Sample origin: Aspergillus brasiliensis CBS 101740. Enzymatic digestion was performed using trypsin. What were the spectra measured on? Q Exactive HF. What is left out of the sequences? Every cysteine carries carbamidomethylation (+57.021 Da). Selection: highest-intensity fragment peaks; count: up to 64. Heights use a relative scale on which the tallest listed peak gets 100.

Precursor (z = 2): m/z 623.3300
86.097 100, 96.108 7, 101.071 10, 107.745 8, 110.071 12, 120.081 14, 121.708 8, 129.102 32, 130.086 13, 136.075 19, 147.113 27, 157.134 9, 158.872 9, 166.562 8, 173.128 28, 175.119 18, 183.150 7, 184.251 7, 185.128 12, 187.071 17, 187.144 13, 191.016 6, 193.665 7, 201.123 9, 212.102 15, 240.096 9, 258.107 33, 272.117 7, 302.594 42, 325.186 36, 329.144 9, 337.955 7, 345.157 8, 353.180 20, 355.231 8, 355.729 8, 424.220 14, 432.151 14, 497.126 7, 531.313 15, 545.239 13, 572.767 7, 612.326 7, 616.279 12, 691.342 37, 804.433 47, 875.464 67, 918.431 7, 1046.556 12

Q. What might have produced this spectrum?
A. EGAIALCAEAIK
Match probability: 0.99

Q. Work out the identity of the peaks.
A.
imm L/I	86.10
y1-H2O+	129.10
y1-NH3+	130.09
y1+	147.11
internal-AI-CO	157.13
internal-AI	185.13
b2+	187.07
b3-H2O+	240.10
b3+	258.11
internal-ALC	345.16
b4-H2O+	353.18
b5-H2O+	424.22
internal-CAEA	432.15
y5+	531.31
y6+	691.34
y7+	804.43
y8+	875.46

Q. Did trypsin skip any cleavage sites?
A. Missed sites: 0.